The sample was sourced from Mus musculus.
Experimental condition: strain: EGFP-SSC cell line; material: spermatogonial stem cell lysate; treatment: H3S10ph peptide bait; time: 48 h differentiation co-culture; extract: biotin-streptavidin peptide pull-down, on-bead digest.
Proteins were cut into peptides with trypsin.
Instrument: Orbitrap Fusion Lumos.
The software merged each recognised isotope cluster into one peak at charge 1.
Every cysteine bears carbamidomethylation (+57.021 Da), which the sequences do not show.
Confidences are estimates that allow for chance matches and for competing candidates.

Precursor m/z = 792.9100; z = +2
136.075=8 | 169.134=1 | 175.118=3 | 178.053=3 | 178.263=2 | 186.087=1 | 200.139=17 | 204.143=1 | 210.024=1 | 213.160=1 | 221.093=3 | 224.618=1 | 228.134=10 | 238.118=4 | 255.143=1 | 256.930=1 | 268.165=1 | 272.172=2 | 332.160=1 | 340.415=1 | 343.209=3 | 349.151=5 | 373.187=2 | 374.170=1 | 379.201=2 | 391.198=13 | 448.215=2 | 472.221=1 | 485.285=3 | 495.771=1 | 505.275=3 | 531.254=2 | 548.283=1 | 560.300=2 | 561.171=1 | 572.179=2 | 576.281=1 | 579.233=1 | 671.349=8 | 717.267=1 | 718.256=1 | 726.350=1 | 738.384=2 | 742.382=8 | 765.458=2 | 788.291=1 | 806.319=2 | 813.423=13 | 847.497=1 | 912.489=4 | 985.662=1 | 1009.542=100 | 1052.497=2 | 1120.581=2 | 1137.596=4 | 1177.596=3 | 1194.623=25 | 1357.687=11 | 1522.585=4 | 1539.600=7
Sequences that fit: {"NLYGQPVAAGEAAAPR": "99%"}
Precursor mass error: -0.1 ppm; Protein: RRP12-like protein (Rrp12, Q6P5B0); Species: Mus musculus; Observed mass: 1583.805 Da; Specificity: one end was not made by the enzyme; Stretches of unproven order: N1-L2, G10-E11
Peaks accounted for:
136.075=8 "imm(Y)" | 169.134=1 "n/a" | 175.118=3 "y(1)" | 178.053=3 "n/a" | 178.263=2 "n/a" | 186.087=1 "int GQ" | 200.139=17 "a(2)" | 204.143=1 "n/a" | 210.024=1 "n/a" | 213.160=1 "n/a" | 221.093=3 "int YG" | 224.618=1 "n/a" | 228.134=10 "b(2)" | 238.118=4 "n/a" | 255.143=1 "y(2)-NH3" | 256.930=1 "n/a" | 268.165=1 "int PVA" | 272.172=2 "y(2)" | 332.160=1 "n/a" | 340.415=1 "n/a" | 343.209=3 "y(3)" | 349.151=5 "int YGQ" | 373.187=2 "b(3)-H2O" | 374.170=1 "b(3)-NH3" | 379.201=2 "n/a" | 391.198=13 "b(3)" | 448.215=2 "b(4)" | 472.221=1 "n/a" | 485.285=3 "y(5)" | 495.771=1 "n/a" | 505.275=3 "y(11)^2" | 531.254=2 "n/a" | 548.283=1 "a(5)" | 560.300=2 "y(12)-H2O^2" | 561.171=1 "n/a" | 572.179=2 "n/a" | 576.281=1 "b(5)" | 579.233=1 "n/a" | 671.349=8 "y(7)" | 717.267=1 "n/a" | 718.256=1 "n/a" | 726.350=1 "n/a" | 738.384=2 "n/a" | 742.382=8 "y(8)" | 765.458=2 "n/a" | 788.291=1 "n/a" | 806.319=2 "n/a" | 813.423=13 "y(9)" | 847.497=1 "n/a" | 912.489=4 "y(10)" | 985.662=1 "n/a" | 1009.542=100 "y(11)" | 1052.497=2 "n/a" | 1120.581=2 "y(12)-NH3" | 1137.596=4 "y(12)" | 1177.596=3 "y(13)-NH3" | 1194.623=25 "y(13)" | 1357.687=11 "y(14)" | 1522.585=4 "n/a" | 1539.600=7 "n/a"